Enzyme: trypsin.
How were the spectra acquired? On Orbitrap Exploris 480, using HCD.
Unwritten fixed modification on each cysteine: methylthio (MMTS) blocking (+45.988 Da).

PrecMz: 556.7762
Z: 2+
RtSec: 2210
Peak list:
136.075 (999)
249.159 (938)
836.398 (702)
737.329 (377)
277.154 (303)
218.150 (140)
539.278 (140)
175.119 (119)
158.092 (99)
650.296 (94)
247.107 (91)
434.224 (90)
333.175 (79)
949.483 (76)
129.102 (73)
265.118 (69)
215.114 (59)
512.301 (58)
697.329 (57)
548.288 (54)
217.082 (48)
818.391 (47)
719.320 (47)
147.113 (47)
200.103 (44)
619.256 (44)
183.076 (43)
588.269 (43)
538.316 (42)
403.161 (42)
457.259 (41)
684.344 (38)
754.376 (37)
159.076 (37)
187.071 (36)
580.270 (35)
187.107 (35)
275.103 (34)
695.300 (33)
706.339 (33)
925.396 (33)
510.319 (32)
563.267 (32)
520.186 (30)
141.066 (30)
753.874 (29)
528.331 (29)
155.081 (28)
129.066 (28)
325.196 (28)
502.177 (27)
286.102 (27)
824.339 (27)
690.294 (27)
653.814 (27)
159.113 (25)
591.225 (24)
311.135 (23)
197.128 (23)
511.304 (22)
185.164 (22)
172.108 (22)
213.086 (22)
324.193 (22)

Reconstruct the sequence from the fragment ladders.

Since the precursor at m/z 556.7762 has charge 2+, its neutral mass is 1111.538 Da.

Here is the y series, read from the C-terminus and starting from water plus a proton (19.018):
y1 147.113: +128.095 = K
y2 218.150: +71.037 = A
y3 333.175: +115.025 = D
y4 434.224: +101.049 = T
y5 563.267: +129.043 = E
y6 650.296: +87.029 = S
y7 737.329: +87.033 = S
y8 836.398: +99.069 = V
y9 949.483: +113.085 = L/I
The gap from the last y ion to the whole peptide (MH+) is 163.06, which corresponds to Y

Sequence matched: YIVSSETDAK (theoretical mass 1111.540 Da). Telling L from I takes more than these masses.

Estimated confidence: 99%
Peak assignments: 136.075 -> imm. Y; 249.159 -> a2; 836.398 -> y8; 737.329 -> y7; 277.154 -> b2; 218.150 -> y2; 650.296 -> y6; 434.224 -> y4; 333.175 -> y3; 949.483 -> y9; 129.102 -> y1-H2O; 217.082 -> int SE; 818.391 -> y8-H2O; 719.320 -> y7-H2O; 147.113 -> y1; 159.076 -> int DA-CO; 187.071 -> int DA; 187.107 -> int VS; 563.267 -> y5; 159.113 -> int VS-CO